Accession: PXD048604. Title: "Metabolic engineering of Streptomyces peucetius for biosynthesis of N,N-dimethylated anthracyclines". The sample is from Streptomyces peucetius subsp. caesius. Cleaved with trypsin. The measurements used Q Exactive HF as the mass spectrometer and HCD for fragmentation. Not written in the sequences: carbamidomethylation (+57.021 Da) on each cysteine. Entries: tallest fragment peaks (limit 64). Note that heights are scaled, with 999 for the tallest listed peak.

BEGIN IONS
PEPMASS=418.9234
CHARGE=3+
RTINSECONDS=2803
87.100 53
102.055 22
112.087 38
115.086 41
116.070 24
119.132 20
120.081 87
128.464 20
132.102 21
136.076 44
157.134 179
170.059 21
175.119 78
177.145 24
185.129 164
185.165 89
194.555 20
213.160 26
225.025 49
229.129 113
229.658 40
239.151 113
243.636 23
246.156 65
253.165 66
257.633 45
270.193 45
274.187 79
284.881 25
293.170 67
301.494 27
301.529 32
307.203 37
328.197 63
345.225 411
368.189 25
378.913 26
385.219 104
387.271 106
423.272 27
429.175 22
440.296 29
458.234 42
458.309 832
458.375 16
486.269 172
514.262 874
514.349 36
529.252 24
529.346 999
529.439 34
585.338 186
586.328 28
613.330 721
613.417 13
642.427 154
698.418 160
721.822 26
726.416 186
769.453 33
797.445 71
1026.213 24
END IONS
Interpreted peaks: 246.156 y2 +RA, 345.225 y3 +V, 458.309 y4 +L, 229.658 y4(2+), 529.346 y5 +A, 642.427 y6 +L, 270.193 b2 +IR, 385.219 b3 +D, 514.262 b4 +E, 257.633 b4(2+), 613.330 b5 +V, 726.416 b6 +L, 797.445 b7 +A, 229.129 y2-17, 328.197 y3-17, 440.296 y4-18, 253.165 b2-17, 368.189 b3-17, 486.269 a4, 585.338 a5, 698.418 a6, 769.453 a7, 157.134 LA-28 internal, 185.129 LA internal, 185.165 VL-28 internal, 213.160 VL internal, 102.055 Imm-E, 112.087 Imm-R-17
Candidate sequences: {"IRDEVLALVRA": "99%"}
Precursor error: +2.2 ppm
Matched intensity: 82%
Bond coverage: 8 of 10
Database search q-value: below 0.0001
Source protein: Phosphomannomutase/phosphoglucomutase (OGH68_13780, A0ABY6I626)